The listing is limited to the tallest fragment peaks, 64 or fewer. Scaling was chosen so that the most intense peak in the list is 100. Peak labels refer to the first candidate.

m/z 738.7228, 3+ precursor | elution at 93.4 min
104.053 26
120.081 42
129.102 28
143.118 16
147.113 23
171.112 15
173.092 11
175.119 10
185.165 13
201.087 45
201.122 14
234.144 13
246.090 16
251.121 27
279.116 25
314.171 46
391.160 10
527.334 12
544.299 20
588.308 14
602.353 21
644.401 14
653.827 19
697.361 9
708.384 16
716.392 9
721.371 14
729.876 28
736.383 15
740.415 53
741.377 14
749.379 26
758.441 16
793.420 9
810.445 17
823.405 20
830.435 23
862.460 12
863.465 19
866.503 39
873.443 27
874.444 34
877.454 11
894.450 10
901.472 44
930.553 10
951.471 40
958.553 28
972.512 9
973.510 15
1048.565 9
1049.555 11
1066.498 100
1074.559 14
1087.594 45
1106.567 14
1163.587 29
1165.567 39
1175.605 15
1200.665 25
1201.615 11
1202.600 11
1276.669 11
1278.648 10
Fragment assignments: y1+ +K at 147.113; y2+ +S at 234.144; y6+ at 602.353; y7+ +N at 716.392; y8+ +N at 830.435; y9+ +A at 901.472; b2+ +VA at 171.112; b7+ at 697.361; b8+ +I at 810.445; y1-H2O+ at 129.102; b8-NH3+ at 793.420; a2+ at 143.118; imm(F) at 120.081
ID: VAGNQINIFENIANNPASLSK (probable, 90%)
Mods: none
Monoisotopic mass: 2213.1440 Da
Precursor error: +1.1 ppm
Bond coverage: 9 of 20
Residues the ladder does not order: V1-A2, G3-N7, F9-I12, P16-L19

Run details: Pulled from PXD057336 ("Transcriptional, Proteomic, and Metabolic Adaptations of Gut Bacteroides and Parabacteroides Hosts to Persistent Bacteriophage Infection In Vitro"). Protein cleavage by trypsin. Spectra from Orbitrap Exploris 480, fragmentation method HCD.